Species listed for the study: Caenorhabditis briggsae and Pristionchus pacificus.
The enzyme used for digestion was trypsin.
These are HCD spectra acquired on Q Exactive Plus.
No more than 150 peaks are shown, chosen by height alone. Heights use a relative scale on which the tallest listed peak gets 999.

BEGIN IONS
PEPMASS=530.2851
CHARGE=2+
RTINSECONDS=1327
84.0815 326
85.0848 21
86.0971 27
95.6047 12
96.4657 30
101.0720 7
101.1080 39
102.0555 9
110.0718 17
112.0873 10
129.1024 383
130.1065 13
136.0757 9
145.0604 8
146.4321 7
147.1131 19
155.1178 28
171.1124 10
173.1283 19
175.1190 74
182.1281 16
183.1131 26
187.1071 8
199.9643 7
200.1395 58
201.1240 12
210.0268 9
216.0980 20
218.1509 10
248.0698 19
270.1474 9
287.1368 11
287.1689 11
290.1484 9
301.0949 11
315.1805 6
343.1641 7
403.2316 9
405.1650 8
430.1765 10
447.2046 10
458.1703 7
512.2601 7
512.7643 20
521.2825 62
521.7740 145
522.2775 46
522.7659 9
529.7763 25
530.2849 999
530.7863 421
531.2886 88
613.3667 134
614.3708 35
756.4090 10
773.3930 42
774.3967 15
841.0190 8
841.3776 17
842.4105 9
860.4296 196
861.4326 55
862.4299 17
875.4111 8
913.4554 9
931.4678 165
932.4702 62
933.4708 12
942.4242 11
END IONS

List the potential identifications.
KASC(+57.02)PIVER [almost certain, 99%]

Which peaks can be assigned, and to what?
  530.2849 p²⁺
  530.7863 p²⁺ 13C
  84.0815 immonium K-NH3
  860.4296 y7
  931.4678 y8
  521.7740 p-NH3²⁺
  613.3667 y5
  531.2886 p²⁺ 13C2
  175.1190 y1
  521.2825 p-H2O²⁺
  932.4702 y8 13C
  200.1395 b2
  861.4326 y7 13C
  522.2775 p-NH3²⁺ 13C
  773.3930 y6
  101.1080 a1
  614.3708 y5 13C
  86.0971 immonium L/I
  183.1131 b2-NH3
  85.0848 immonium K-NH3 13C
  248.0698 internal-SC(+57.02)
  862.4299 y7 13C2
  182.1281 b2-H2O
  774.3967 y6 13C
  933.4708 y8 13C2
  287.1368 y2-NH3
  287.1689 b3
  756.4090 b7
  447.2046 b4
  430.1765 b4-NH3
  112.0873 immonium R-NH3
  403.2316 y3
  102.0555 immonium E
  913.4554 y8-H2O
  270.1474 b3-NH3

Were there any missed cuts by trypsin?
The missed-cleavage count is 1, with no cut after K1.

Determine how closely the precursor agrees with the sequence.
Calculated m/z 530.2844 implies an error of +1.3 ppm.

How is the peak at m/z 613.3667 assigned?
m/z 613.3667 is identified as y5, representing the last 5 residues (PIVER), charge 1+.